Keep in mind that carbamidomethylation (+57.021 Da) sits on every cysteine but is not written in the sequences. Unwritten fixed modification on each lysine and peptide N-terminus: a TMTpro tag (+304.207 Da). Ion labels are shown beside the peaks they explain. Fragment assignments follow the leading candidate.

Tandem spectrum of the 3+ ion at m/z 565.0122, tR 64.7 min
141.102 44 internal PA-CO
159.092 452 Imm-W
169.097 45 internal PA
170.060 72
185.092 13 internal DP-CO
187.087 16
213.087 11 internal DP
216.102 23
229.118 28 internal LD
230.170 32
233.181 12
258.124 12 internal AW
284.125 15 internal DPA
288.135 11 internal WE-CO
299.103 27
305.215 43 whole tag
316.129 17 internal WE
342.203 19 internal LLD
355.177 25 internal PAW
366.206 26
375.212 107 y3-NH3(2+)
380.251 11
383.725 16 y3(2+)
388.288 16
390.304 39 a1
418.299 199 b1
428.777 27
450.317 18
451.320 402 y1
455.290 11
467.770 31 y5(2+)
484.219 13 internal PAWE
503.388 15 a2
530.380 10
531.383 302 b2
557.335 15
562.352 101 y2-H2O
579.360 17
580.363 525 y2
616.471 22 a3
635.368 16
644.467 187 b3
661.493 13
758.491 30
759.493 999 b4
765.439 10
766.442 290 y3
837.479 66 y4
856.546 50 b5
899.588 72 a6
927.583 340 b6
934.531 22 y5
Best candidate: LLLDPAWEK (high)
Modifications: only the fixed ones | Elemental formula: C68[13C]14H131N13[15N]4O20 | Monoisotopic mass: 1692.0107 Da | Precursor error: +2.4 ppm | Intensity explained: 92% | Cleavages seen: 8 of 8 | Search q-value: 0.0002 | Observed mass: 1692.015 Da | Peptide ends: one end was not made by the enzyme

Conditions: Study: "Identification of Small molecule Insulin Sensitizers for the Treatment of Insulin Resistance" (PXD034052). The sample comes from Mus musculus. Sample details: multiplex: pooled TMTpro-16plex channels of mixed experimental conditions. Protease: trypsin. Instrument: Orbitrap Eclipse, HCD.